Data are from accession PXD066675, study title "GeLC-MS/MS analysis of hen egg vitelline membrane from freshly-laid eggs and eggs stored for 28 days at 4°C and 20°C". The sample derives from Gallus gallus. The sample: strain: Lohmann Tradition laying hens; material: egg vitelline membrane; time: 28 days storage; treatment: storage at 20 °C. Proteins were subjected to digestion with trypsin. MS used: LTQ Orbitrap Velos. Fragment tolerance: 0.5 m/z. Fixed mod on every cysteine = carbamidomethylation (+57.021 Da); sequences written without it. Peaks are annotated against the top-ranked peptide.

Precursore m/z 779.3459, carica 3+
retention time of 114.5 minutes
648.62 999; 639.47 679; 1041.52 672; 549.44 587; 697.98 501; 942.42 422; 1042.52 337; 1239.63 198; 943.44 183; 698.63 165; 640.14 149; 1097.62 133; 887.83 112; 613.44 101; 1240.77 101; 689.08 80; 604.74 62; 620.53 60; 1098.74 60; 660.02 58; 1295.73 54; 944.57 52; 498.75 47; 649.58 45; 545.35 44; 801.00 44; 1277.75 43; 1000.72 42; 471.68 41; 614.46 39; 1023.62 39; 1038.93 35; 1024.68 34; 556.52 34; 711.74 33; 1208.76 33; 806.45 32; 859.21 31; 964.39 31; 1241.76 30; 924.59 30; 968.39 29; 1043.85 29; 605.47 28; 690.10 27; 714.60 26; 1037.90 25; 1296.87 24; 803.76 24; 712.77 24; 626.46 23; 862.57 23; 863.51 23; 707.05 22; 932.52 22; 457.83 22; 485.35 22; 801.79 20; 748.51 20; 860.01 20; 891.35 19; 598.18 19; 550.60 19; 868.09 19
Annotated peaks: y4 at 556.52, y5 at 613.44, y10 at 1097.62, y10^2+ at 549.44, y12 at 1295.73, y12^2+ at 648.62, y13^2+ at 697.98, b5 at 545.35, b9 at 942.42, b10 at 1041.52, b12 at 1239.63, b17^2+ at 862.57, y12-H2O at 1277.75, y12-H2O^2+ at 639.47, y12-NH3^2+ at 640.14, y13-H2O^2+ or b14-NH3^2+ at 689.08, y5 13C at 614.46, b9 13C at 943.44, b10 13C at 1042.52, y10 13C at 1098.74, b12 13C at 1240.77, y12 13C at 1296.87
Sequence: DPDGCGPGWVPTPGGCLGFFSR (90%)
Mods: only the fixed ones; Chemical formula: C103H146N28O31S2; Calculated mass: 2335.0150 Da; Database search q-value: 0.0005; Neutral mass: 2335.016 Da; Stretches of unproven order: D1-C5, G6-W9, P11-T12, P13-L17, F19-R22